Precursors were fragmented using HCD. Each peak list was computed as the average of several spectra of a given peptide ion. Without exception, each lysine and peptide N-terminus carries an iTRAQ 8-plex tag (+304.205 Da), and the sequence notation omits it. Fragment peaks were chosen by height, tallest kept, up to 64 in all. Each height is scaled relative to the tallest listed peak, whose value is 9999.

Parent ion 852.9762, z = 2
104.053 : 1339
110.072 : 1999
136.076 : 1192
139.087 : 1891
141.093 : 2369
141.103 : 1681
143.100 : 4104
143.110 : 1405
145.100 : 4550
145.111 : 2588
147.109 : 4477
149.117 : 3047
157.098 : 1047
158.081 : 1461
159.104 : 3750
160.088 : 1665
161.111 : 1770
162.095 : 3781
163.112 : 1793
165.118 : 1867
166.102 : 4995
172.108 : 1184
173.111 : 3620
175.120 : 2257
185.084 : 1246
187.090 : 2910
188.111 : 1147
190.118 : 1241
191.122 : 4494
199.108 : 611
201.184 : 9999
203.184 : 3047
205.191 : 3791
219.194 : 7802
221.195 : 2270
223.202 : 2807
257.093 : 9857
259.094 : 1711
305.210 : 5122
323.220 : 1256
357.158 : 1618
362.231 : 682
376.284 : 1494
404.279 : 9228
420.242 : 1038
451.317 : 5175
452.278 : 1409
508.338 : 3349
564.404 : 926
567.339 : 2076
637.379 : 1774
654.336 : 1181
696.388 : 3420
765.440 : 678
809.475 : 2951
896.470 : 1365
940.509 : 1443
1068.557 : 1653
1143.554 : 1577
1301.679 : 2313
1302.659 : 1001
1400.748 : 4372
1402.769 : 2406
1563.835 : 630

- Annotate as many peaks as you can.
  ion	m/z
imm M	104.05
imm Y	136.08
tag ion	305.21
a1	376.28
b1	404.28
y1	451.32
y2	508.34
b2	567.34
y3	637.38
b3	696.39
y4	765.44
b4	809.48
y5	896.47
b5	940.51
b6	1068.56
y8	1301.68

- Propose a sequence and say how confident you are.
    VYELMQEGK, 99%

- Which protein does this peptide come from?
  Cytochrome c-type biogenesis protein CcmH (ccmH, P0ABM9), residues 66 to 74.

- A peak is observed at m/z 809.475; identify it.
  m/z 809.475: b4, the first 4 residues (VYEL), charge 1+.

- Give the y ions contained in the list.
  y1, y2, y3, y4, y5 and y8.